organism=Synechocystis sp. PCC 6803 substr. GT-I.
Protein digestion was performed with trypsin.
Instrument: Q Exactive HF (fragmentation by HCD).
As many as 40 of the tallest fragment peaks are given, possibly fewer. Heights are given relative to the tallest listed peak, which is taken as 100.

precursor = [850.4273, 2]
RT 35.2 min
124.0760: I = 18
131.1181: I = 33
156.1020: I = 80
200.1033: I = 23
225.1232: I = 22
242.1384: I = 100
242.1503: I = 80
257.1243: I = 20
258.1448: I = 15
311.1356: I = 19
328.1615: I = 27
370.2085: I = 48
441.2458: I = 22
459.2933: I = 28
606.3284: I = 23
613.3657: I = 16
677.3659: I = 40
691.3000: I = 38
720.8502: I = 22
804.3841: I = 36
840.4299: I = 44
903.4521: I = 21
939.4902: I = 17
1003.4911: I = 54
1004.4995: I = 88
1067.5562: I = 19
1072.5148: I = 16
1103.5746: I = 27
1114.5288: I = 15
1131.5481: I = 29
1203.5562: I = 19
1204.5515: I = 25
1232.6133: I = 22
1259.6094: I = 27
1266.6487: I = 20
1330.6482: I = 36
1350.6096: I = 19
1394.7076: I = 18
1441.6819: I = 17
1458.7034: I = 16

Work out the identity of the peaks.
459.29  y4
606.33  y5
677.37  y6
840.43  y7
1003.49  y8
1131.55  y9
1259.61  y10
1330.65  y11
1458.70  y12
242.15  b2
370.21  b3
441.25  b4
258.14  y2-NH3
613.37  y6-CH4SO
939.49  y8-CH4SO
1067.56  y9-CH4SO
1114.53  y9-NH3
1266.65  y11-CH4SO
1394.71  y12-CH4SO
1441.68  y12-NH3
225.12  b2-NH3
200.10  internal-QA
257.12  internal-QQ
328.16  internal-QQA

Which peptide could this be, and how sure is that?
LQQAQQYYAM[+15.9949]ALQK
Confidence: 99%
Likely co-fragmented peptide: VSGPQEVTVIGDNETR, charge 2, m/z 850.93; its peaks: y6 691.30, y7 804.38, y8 903.45, y9 1004.50, y10 1103.57, y11 1232.61